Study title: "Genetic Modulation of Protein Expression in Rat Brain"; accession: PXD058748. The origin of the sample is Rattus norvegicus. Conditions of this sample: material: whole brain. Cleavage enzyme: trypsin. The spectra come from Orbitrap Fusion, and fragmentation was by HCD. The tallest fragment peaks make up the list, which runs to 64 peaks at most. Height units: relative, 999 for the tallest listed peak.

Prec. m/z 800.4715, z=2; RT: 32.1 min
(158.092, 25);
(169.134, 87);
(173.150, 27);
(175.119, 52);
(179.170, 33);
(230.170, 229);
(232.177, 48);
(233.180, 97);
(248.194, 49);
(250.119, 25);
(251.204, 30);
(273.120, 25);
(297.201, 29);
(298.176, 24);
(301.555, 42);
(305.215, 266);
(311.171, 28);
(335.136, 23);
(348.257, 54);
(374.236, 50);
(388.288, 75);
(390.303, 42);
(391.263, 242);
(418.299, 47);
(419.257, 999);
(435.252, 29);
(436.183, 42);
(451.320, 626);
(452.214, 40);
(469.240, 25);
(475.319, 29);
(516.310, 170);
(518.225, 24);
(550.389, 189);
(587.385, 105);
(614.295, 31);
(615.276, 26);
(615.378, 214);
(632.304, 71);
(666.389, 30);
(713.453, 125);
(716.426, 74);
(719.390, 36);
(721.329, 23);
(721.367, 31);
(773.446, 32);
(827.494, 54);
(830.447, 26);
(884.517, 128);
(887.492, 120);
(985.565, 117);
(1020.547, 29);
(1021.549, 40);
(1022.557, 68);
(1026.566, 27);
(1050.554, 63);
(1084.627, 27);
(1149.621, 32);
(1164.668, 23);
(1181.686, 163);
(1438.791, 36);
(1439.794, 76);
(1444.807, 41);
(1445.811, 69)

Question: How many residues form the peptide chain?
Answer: It contains 9 residues.

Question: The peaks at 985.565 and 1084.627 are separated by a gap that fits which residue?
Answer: The gap equals 99.062 and corresponds to valine (V), which has a residue mass of 99.068.

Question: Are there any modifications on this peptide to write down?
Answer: Yes, the peptide carries a TMTpro tag on the N-terminus and a TMTpro tag on K9.

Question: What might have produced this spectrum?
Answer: [TMTpro]-NPVTGNYVK[TMTpro], probability 99%

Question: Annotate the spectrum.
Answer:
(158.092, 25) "none";
(169.134, 87) "none";
(173.150, 27) "none";
(175.119, 52) "none";
(179.170, 33) "none";
(230.170, 229) "none";
(232.177, 48) "none";
(233.180, 97) "none";
(248.194, 49) "none";
(250.119, 25) "none";
(251.204, 30) "none";
(273.120, 25) "internal TGN";
(297.201, 29) "none";
(298.176, 24) "internal PVT";
(301.555, 42) "none";
(305.215, 266) "intact tag";
(311.171, 28) "none";
(335.136, 23) "internal GNY";
(348.257, 54) "none";
(374.236, 50) "none";
(388.288, 75) "none";
(390.303, 42) "none";
(391.263, 242) "a1";
(418.299, 47) "none";
(419.257, 999) "b1";
(435.252, 29) "none";
(436.183, 42) "internal TGNY";
(451.320, 626) "y1";
(452.214, 40) "none";
(469.240, 25) "internal PVTGN";
(475.319, 29) "none";
(516.310, 170) "b2";
(518.225, 24) "none";
(550.389, 189) "y2";
(587.385, 105) "a3";
(614.295, 31) "none";
(615.276, 26) "none";
(615.378, 214) "b3";
(632.304, 71) "internal PVTGNY";
(666.389, 30) "none";
(713.453, 125) "y3";
(716.426, 74) "b4";
(719.390, 36) "none";
(721.329, 23) "none";
(721.367, 31) "none";
(773.446, 32) "b5";
(827.494, 54) "y4";
(830.447, 26) "none";
(884.517, 128) "y5";
(887.492, 120) "b6";
(985.565, 117) "y6";
(1020.547, 29) "none";
(1021.549, 40) "none";
(1022.557, 68) "a7";
(1026.566, 27) "none";
(1050.554, 63) "b7";
(1084.627, 27) "y7";
(1149.621, 32) "b8";
(1164.668, 23) "y8-NH3";
(1181.686, 163) "y8";
(1438.791, 36) "none";
(1439.794, 76) "none";
(1444.807, 41) "none";
(1445.811, 69) "none"

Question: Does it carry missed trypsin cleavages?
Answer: None present.